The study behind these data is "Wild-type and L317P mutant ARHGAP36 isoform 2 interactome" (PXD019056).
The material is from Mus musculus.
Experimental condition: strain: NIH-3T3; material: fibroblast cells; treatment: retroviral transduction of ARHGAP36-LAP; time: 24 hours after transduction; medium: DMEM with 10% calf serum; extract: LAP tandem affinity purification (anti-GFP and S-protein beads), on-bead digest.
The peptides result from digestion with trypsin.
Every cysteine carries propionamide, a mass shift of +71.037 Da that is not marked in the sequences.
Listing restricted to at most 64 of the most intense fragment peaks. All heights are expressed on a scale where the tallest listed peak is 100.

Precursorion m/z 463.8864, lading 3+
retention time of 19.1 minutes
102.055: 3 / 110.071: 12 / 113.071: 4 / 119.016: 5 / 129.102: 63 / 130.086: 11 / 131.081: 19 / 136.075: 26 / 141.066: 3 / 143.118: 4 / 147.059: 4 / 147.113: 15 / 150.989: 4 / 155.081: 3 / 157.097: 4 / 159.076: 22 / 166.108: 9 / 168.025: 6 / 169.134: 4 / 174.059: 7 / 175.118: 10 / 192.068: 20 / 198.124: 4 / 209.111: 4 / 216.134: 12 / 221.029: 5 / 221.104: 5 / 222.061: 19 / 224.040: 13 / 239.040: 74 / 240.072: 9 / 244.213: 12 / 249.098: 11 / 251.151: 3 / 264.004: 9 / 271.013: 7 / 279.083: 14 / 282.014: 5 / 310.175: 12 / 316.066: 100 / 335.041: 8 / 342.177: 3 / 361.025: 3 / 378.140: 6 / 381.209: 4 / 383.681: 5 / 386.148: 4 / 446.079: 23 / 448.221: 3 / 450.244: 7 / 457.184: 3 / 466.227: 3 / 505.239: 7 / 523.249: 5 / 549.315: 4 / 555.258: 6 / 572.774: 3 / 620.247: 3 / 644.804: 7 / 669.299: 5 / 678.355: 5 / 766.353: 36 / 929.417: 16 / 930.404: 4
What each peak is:
y1 +K 147.11
y2 +Y 310.18
y3 +A 381.21
y4 +C 555.26
y5 +N 669.30
y6 +P 766.35
y6²⁺ 383.68
y7 +Y 929.42
y9²⁺ +SK 572.77
y11²⁺ +GS 644.80
b2 +TG 159.08
y1-H2O 129.10
y1-NH3 130.09
b2-H2O 141.07
a2 131.08
PNC internal 386.15
PNCA internal 457.18
SSKY internal 466.23
PNCAY internal 620.25
immonium Y 136.08
Peptide: TGSSKYPNCAYK
P(correct): 0.99
Modified residues: only the fixed ones | Precursor mass error: -1.5 ppm | Intensity explained: 35% | Cleavages seen: 10 of 11 | Protein: Ribonuclease pancreatic (RNASE1, P61823) | Position in protein: 113-124 | Neutral mass: 1388.637 Da | Peptide ends: one end was not made by the enzyme | Order taken from the database: S4-K5